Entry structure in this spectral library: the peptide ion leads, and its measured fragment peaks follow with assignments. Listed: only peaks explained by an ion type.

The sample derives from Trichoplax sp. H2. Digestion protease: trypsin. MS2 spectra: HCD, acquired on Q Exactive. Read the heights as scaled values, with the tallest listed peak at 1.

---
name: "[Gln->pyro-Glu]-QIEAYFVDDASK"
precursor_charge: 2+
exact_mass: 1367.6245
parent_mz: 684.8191
mz_values: [101.071,102.055,120.081,129.102,136.076,197.128,201.087,207.112,225.123,354.164,420.207,425.198,535.232,634.299,781.368,944.435]
intensity_values: [0.095,0.373,1.000,0.187,0.443,0.376,0.364,0.169,0.390,0.545,0.141,0.699,0.427,0.162,0.395,0.204]
annotation: ["imm(Q)","imm(E)","imm(F)","y1-H2O","imm(Y)","a2","int EA","b2-H2O","b2","b3","y4","b4","y5","y6","y7","y8"]
Posterior probability: 99%

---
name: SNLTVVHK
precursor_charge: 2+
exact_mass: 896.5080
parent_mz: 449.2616
mz_values: [72.081,74.061,84.081,86.097,87.056,110.072,129.102,130.086,147.113,174.088,185.055,202.082,237.134,266.161,284.173,383.239,398.207,399.187,482.309,583.357,696.440]
intensity_values: [0.178,0.038,0.170,1.000,0.040,0.314,0.229,0.102,0.185,0.045,0.094,0.658,0.026,0.092,0.198,0.105,0.033,0.037,0.176,0.153,0.094]
annotation: ["imm(V)","imm(T)","imm(K-NH3)","imm(L/I)","imm(N)","imm(H)","y1-H2O","y1-NH3","y1","a2","b2-NH3","b2","int VH","y2-H2O","y2","y3","b4-H2O","b4-NH3","y4","y5","y6"]
Posterior probability: 99%